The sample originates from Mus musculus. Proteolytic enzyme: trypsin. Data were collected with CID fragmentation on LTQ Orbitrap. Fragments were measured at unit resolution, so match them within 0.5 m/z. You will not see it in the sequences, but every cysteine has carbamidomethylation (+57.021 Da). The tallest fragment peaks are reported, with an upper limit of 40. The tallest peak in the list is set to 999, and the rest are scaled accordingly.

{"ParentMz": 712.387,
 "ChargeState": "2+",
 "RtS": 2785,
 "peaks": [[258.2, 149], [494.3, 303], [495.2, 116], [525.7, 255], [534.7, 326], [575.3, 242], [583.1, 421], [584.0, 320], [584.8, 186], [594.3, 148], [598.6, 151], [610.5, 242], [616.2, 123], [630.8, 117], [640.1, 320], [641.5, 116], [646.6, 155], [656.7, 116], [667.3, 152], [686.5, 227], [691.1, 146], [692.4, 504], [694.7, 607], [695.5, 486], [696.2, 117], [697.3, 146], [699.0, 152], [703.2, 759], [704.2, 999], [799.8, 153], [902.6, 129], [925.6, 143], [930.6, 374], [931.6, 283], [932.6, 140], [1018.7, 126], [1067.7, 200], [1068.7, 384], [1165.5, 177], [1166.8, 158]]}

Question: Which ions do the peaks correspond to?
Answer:
| m/z | ion |
|---|---|
| 930.6 | y(8)+ |
| 1067.7 | y(9)+ +H |
| 534.7 | y(9)++ |
| 1166.8 | y(10)+ +V |
| 258.2 | b(3)+ +GSI |
| 494.3 | b(5)+ +VH |
| 696.2 | b(7)+ +SD |
| 583.1 | b(11)++ |
| 703.2 | precursor-H2O++ |
| 495.2 | b(5)+ 13C |
| 931.6 | y(8)+ 13C |

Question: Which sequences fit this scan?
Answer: GSIVHSDALHFIK
Estimated confidence: fairly confident
Could also be: none close

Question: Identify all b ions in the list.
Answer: b3, b5, b7 and b11.

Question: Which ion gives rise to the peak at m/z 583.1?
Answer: m/z 583.1 is b(11)++: the first 11 residues (GSIVHSDALHF), charge 2+.

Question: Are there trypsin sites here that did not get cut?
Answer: No site was missed.

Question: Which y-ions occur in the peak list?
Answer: y8, y9 and y10.